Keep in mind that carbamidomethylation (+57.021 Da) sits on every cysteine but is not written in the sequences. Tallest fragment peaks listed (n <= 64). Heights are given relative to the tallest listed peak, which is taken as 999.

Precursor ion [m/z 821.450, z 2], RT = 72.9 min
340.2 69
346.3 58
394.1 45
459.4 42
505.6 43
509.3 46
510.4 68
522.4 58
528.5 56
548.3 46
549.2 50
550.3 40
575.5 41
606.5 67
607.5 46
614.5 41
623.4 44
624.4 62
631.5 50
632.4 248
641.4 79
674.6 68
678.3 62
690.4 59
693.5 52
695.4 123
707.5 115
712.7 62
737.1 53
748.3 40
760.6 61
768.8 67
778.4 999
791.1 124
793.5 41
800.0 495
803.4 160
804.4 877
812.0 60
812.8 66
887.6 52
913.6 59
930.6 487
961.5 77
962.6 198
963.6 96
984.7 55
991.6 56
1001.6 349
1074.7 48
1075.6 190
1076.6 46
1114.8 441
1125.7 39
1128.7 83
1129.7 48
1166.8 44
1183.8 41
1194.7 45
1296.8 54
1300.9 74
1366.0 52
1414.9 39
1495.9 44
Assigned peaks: 346.3 = y3 +AQK | 459.4 = y4 +L | 930.6 = y8 | 1001.6 = y9 +A | 1114.8 = y10 +L | 1300.9 = y12 +SV | 1414.9 = y13 +N | 528.5 = b5 | 641.4 = b6 +L | 712.7 = b7 +A | 1183.8 = b11 | 1296.8 = b12 +L | 1495.9 = b14 +AQ | 913.6 = y8-17 | 510.4 = b5-18 | 623.4 = b6-18 | 624.4 = b6-17 | 695.4 = b7-17 | 1166.8 = b11-17
Candidate: NLNSVLAGNEK[Carbamyl]LAQK (medium)

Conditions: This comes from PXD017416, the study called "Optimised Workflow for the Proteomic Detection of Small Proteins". The sample under study is from Bacillus subtilis subsp. subtilis str. 168. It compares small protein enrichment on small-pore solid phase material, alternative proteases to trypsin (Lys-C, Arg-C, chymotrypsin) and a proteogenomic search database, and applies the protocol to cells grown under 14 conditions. Recorded for this sample: strain: 168 trp+; material: cells; extract: Lys-C digest; method: LTQ Orbitrap Elite, CID. Protease: trypsin. Fragmentation: CID. The fragment scans are low resolution (about ±0.5 m/z).